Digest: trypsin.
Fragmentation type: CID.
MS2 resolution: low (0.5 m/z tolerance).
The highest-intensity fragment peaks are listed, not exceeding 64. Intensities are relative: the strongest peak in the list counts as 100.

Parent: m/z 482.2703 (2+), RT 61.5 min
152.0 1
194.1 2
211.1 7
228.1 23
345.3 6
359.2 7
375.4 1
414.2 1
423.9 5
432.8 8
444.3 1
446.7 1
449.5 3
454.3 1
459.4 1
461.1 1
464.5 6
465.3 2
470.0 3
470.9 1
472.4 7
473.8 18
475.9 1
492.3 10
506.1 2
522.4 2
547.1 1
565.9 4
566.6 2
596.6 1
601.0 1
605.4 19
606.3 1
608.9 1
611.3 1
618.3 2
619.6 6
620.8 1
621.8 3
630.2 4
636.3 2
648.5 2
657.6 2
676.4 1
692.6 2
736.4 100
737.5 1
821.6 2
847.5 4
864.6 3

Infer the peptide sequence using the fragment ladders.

A neutral mass of 962.526 Da follows from the precursor at m/z 482.2703 with charge 2+.

From a start of water plus a proton (19.018), the y ions read from the C-terminal end:
y(n) 345.3: +326.3 = a mass that would fit Y + Y
y(n) 492.3: +147.0 = F
y(n) 605.4: +113.1 = L/I
y(n) 736.4: +131.0 = M
y(n) 864.6: +128.2 = K/Q
Between the last y ion and the whole peptide (MH+): 98.9 = V

Stepping through the b ions from the N-terminus, beginning from a proton (1.007):
b2 228.1: +227.1 = possibly A + R, or K/Q + V, or L/I + N (order not shown)
b3 359.2: +131.1 = M
b4 472.4: +113.2 = L/I

Partial sequence: V(K/Q)MLF<326.3>. L stands for leucine or isoleucine, which have the same mass.

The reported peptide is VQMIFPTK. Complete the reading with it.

Gap 326.3 -> PTK (326.195)
Whole peptide: calculated 962.526 Da, measured 962.526.

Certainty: 99%
Fragment assignments: y6 736.4 | b2 228.1 | y5 605.4 | y4 492.3 | y7++ 432.8 | b4 472.4 | b2-NH3 211.1 | b3 359.2 | y3 345.3 | y7-H2O++ 423.9 | y7-NH3 847.5 | y7 864.6 | y6 isotope 737.5 | y5 isotope 606.3